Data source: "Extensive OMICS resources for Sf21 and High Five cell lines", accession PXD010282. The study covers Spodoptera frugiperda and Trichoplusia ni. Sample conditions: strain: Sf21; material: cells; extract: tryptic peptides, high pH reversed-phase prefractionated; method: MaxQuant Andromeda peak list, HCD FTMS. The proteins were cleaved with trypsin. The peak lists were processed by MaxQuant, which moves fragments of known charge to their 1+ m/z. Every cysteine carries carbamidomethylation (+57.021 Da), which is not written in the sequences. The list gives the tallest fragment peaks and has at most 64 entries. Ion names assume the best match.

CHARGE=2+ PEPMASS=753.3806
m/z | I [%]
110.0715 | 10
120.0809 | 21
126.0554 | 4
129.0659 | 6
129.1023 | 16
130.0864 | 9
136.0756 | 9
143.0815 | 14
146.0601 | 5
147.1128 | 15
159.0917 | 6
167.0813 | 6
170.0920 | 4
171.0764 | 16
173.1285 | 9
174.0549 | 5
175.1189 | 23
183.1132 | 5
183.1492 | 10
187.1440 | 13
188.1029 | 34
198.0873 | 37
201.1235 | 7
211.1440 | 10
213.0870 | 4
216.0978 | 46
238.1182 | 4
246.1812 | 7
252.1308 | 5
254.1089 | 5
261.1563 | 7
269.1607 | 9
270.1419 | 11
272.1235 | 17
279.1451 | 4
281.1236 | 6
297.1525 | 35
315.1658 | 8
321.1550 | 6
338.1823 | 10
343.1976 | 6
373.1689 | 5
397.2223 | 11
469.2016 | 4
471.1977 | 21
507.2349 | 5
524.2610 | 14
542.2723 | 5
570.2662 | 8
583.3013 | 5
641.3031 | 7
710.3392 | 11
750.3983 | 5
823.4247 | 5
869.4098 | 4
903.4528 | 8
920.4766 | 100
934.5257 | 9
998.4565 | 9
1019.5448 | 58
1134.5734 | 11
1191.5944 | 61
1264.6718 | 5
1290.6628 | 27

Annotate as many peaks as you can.
y1 (175.1189), y2 (338.1823), y3 (524.2610), y4 (710.3392), y5 (823.4247), y6 (920.4766), y7 (1019.5448), y8 (1134.5734), y9 (1191.5944), y10 (1290.6628), b2 (216.0978), b3 (315.1658), y2-NH3 (321.1550), y3-NH3 (507.2349), y6-NH3 (903.4528), b2-H2O (198.0873), b3-H2O (297.1525), b5-H2O (469.2016), a2 (188.1029), internal TV-CO (173.1285), internal TV-H2O (183.1132), internal PL-CO (183.1492), internal TV (201.1235), internal PL (211.1440), internal VGD (272.1235), internal WW (373.1689), internal PLW (397.2223), internal PLWW (583.3013), Y immonium (136.0756), W immonium (159.0917)

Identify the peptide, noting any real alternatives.
1) NTVGDVPLWWYR [99%]

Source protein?
Ribosome biogenesis protein BOP1 homolog (LOC118267906, A0A9R0ETG4, Spodoptera frugiperda), residues 195 to 206.